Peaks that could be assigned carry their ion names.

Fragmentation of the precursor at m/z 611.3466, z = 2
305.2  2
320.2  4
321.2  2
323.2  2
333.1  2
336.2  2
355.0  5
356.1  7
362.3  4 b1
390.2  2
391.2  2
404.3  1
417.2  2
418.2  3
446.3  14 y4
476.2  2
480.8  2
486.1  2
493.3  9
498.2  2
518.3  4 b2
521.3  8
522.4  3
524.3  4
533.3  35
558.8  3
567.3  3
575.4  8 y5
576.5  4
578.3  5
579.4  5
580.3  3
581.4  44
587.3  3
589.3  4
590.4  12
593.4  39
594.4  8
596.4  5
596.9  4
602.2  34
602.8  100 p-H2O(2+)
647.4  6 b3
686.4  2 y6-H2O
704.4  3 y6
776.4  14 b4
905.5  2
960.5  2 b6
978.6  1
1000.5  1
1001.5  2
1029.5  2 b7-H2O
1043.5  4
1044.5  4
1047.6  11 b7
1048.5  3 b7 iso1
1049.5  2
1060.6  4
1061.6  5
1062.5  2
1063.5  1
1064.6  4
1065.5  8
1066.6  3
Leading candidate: [TMTpro]-GREELASR, probability 0.99
Modified residues: a TMTpro tag on the N-terminus; Elemental formula: C44[13C]7H89N15[15N]2O17; Theoretical neutral mass: 1220.6798 Da; Precursor mass error: -0.9 ppm; Matched intensity: 35%; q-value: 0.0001; Taxon: Streptomyces formicae; Order not shown by the fragments: L5-A6

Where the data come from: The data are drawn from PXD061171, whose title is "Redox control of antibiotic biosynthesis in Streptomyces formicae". Species: Streptomyces formicae. enzyme=trypsin. Tandem mass spectra were obtained on Orbitrap Eclipse by means of CID fragmentation. Fragment tolerance: 0.5 m/z.